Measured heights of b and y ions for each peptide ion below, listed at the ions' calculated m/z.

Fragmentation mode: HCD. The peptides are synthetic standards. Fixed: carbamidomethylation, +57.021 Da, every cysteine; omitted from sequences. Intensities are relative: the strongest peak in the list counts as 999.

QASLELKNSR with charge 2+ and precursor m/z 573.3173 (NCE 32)
- 175.12 110 "y_1+"
- 200.10 289 "b_2+"
- 262.15 108 "y_2+"
- 287.14 120 "b_3+"
- 309.19 34 "y_5++"
- 373.71 61 "y_6++"
- 376.19 347 "y_3+"
- 400.22 20 "b_4+"
- 430.25 114 "y_7++"
- 473.77 371 "y_8++"
- 504.29 535 "y_4+"
- 509.29 215 "y_9++"
- 529.26 47 "b_5+"
- 617.37 837 "y_5+"
- 746.42 806 "y_6+"
- 859.50 310 "y_7+"
- 946.53 999 "y_8+"
- 971.52 13 "b_9+"
- 1017.57 154 "y_9+"

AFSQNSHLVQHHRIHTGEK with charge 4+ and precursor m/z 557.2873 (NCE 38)
- 147.11 999 "y_1+"
- 219.11 403 "b_2+"
- 333.18 357 "y_3+"
- 434.22 482 "y_4+"
- 489.27 297 "y_8++"
- 556.78 752 "b_10++"
- 670.01 345 "y_17+++"
- 671.36 525 "y_11++"
- 727.90 351 "y_12++"
- 796.43 531 "y_13++"
- 839.95 488 "y_14++"
- 840.47 478 "y_7+"
- 896.96 486 "b_15++"
- 896.97 486 "y_15++"

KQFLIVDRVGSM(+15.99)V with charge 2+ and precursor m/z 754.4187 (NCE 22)
- 257.16 259 "b_2+"
- 265.12 120 "y_2+"
- 352.15 189 "y_3+"
- 404.23 371 "b_3+"
- 409.18 197 "y_4+"
- 508.24 152 "y_5+"
- 517.31 428 "b_4+"
- 578.85 99 "b_10++"
- 630.40 747 "b_5+"
- 664.34 389 "y_6+"
- 690.37 710 "y_12++"
- 695.88 592 "b_12++"
- 729.47 420 "b_6+"
- 779.37 555 "y_7+"
- 844.49 413 "b_7+"
- 878.44 999 "y_8+"
- 991.52 597 "y_9+"
- 1099.66 271 "b_9+"
- 1104.61 464 "y_10+"
- 1251.68 868 "y_11+"
- 1379.74 315 "y_12+"